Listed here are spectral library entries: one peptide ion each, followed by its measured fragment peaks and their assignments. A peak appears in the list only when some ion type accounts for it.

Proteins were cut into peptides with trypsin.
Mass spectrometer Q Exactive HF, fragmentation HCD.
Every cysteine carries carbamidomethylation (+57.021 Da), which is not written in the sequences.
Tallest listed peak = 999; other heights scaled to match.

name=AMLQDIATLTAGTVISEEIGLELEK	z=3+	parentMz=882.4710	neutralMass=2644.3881
 Peak m/z intensity     label
 1259.665       816       y11
 1146.585       874       y10
 1059.560       351        y9
  930.510       329        y8
  844.429       199        b8
  826.402       260    b8-H2O
  801.464       439        y7
  688.385       999        y6
  672.337       220        b6
  631.359       239        y5
  518.281       440        y4
  500.268       183    y4-H2O
  413.237       190  int EIGL
  389.237       455        y3
  357.176       347   int LQD
  346.123       203   int SEE
  316.168       324        b3
  300.154       325   int DIA
  276.156       237        y2
  258.143       262    y2-H2O
  244.091       230    int QD
  243.131       295    int EI
  242.149       463    int LQ
  230.112       147   int TAG
  217.081       173    int SE
  215.138       267    int TL
  213.159       145    int VI
  212.102       327 int TAG-H2O
  203.084       719        b2
  201.122       393    int TV
  197.127       294 int TL-H2O
  185.164       163 int VI-CO
  185.128       191    int IA
  175.090       487        a2
  173.128       190 int TV-CO
  173.092       167    int AT
  171.112       256    int IG
  159.076       177    int GT
  147.112       469        y1
  143.117       243 int IG-CO
  130.086       314    y1-NH3
  129.102       553    y1-H2O
  102.055       216     imm E
  101.071       292     imm Q
Conf.: 0.99

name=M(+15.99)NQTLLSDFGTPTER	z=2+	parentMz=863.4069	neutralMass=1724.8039
 Peak m/z intensity     label
 1336.672       525       y12
 1235.624       448       y11
 1122.539       909       y10
 1009.455       999        y9
  922.421       320        y8
  807.396       746        y7
  660.326       311        y6
  603.310       109        y5
  587.252        98    b5-NH3
  586.264       140    b5-H2O
  502.260       654        y4
  491.187       219        b4
  485.234       219    y4-NH3
  474.164       100    b4-NH3
  473.179       306    b4-H2O
  390.142       399        b3
  373.115       167    b3-NH3
  326.143       227  b3-CH4SO
  262.085       632        b2
  245.057       120    b2-NH3
  215.138       142    int TL
  201.123       100    int LS
  198.086       174  b2-CH4SO
  187.143       135 int TL-CO
  175.118       643        y1
  158.092       178    y1-NH3
  120.081       295     imm F
  101.071       389     imm Q
Conf.: 0.99